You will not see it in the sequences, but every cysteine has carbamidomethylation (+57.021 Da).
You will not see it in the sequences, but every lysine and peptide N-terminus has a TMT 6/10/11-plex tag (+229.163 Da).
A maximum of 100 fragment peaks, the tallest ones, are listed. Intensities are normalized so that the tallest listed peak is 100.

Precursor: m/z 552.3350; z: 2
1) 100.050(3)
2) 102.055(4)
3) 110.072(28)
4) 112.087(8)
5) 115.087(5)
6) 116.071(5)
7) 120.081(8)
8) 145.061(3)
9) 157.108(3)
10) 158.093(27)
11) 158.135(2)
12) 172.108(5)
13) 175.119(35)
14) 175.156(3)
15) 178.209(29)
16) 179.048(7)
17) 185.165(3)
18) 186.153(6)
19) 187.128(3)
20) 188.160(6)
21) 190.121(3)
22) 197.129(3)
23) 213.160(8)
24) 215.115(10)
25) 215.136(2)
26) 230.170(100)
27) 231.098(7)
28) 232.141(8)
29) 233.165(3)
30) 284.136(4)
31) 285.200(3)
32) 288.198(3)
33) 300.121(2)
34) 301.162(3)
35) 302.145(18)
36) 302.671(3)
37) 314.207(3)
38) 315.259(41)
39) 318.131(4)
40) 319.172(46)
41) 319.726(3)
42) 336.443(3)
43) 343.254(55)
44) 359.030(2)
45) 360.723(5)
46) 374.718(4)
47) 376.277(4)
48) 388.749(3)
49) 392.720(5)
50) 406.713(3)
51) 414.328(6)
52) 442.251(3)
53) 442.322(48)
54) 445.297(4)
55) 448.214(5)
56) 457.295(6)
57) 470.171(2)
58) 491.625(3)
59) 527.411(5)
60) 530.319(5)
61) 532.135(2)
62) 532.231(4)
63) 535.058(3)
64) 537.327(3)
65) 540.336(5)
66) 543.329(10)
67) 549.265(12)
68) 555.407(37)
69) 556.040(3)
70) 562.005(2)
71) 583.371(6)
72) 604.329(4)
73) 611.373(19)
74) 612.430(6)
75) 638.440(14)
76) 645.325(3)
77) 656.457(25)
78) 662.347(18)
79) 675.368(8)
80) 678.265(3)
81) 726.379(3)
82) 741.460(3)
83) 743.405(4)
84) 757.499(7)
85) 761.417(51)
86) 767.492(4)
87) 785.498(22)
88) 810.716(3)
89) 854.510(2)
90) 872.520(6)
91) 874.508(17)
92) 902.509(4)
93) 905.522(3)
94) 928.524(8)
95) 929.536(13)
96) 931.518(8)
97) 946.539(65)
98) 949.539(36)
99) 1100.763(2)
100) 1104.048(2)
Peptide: IVITDTGR
How sure: tentative, 45%
Lower-ranked matches: LVLTASDR (speculative, 25%)
Another sequence also explains some of the peaks.
Matched peaks for the leading candidate: 112.087 = R-NH3 immonium, 157.108 = y1-H2O, 158.093 = y1-NH3, 175.119 = y1, 185.165 = internal VI-CO, 213.160 = internal VI, 215.115 = y2-NH3, 230.170 = cleaved tag, 232.141 = y2, 300.121 = internal TDT-H2O, 314.207 = internal VIT, 315.259 = a1, 318.131 = internal TDT, 343.254 = b1, 414.328 = a2, 442.322 = b2, 448.214 = y4, 527.411 = a3, 532.231 = y5-NH3, 543.329 = precursor-H2O^2, 549.265 = y5, 555.407 = b3, 638.440 = b4-H2O, 645.325 = y6-NH3, 656.457 = b4, 662.347 = y6, 743.405 = y7-H2O, 761.417 = y7, 854.510 = b6-H2O, 872.520 = b6

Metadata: organism=Mus musculus. The peptides come from proteins digested with trypsin. Fragmentation was carried out by HCD, with LTQ Orbitrap Elite as the instrument.